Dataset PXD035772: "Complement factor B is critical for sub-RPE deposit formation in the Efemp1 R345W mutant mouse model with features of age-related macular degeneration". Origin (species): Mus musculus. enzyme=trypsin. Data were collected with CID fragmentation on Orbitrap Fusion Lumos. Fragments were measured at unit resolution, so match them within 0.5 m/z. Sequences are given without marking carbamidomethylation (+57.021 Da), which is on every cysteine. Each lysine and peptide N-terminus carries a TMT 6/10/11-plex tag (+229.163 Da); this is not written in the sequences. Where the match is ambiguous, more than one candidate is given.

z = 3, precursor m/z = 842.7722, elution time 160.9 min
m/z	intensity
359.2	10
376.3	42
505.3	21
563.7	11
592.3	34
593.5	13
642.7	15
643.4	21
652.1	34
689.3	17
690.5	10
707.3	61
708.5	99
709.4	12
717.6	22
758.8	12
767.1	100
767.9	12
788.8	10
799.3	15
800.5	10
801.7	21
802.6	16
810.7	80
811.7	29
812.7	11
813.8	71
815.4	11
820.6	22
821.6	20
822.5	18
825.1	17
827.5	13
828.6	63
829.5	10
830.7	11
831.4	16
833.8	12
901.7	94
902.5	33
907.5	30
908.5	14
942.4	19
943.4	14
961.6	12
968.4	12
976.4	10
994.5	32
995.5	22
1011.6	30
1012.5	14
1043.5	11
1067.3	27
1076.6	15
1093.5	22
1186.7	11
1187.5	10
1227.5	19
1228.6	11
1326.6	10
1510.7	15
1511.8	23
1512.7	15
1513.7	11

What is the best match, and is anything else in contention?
{"IADGNEITTGTMVSSIDSEK": 0.99}

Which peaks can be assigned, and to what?
376.3 = y_1, 505.3 = y_2, 592.3 = y_3, 707.3 = y_4, 820.6 = y_5, 907.5 = y_6, 994.5 = y_7, 1093.5 = y_8, 942.4 = b_7, 1043.5 = b_8, 652.1 = b_11²⁺, 717.6 = b_12²⁺, 767.1 = b_13²⁺, 810.7 = b_14²⁺, 1011.6 = b_18²⁺, 359.2 = y_1-NH3, 708.5 = b_12-H2O²⁺, 901.7 = b_16-H2O²⁺, 593.5 = y_3 iso1, 908.5 = y_6 iso1, 943.4 = b_7 iso1, 995.5 = y_7 iso1

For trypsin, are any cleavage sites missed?
No missed cleavages.

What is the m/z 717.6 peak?
The m/z 717.6 peak is b_12²⁺, meaning the first 12 residues (IADGNEITTGTM), charge 2+.

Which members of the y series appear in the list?
y1, y2, y3, y4, y5, y6, y7 and y8.